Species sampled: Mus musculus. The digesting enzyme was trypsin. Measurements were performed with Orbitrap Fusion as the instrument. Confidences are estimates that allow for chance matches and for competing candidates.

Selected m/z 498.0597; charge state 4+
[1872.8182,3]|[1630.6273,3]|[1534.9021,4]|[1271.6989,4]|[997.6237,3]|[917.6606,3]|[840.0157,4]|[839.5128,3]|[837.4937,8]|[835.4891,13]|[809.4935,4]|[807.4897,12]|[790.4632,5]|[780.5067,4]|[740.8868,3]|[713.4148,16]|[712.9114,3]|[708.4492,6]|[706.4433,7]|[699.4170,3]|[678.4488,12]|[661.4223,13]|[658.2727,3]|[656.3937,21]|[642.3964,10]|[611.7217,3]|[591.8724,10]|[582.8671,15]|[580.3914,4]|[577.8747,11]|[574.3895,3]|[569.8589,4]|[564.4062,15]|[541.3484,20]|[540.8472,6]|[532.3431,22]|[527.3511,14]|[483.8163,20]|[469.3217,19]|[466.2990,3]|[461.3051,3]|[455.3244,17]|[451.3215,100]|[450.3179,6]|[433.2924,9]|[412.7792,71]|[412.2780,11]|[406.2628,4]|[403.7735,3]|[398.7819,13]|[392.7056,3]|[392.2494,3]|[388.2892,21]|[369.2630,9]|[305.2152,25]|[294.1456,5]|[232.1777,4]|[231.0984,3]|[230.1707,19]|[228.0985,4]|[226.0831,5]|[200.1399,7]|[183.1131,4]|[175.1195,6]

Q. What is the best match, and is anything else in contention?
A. [TMTpro]-SK[TMTpro]IGSTENLK[TMTpro]
Probability: 0.99

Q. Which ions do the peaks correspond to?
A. 231.10 [int TE]; 305.22 [tag ion]; 392.25 [b1]; 403.77 [b2-H2O²⁺]; 412.78 [b2²⁺]; 451.32 [y1]; 469.32 [b3²⁺]; 532.34 [b5-H2O²⁺]; 541.35 [b5²⁺]; 564.41 [y2]; 582.87 [b6-H2O²⁺]; 591.87 [b6²⁺]; 656.39 [b7²⁺]; 661.42 [y3-NH3]; 678.45 [y3]; 713.41 [b8²⁺]; 790.46 [y4-NH3]; 807.49 [y4]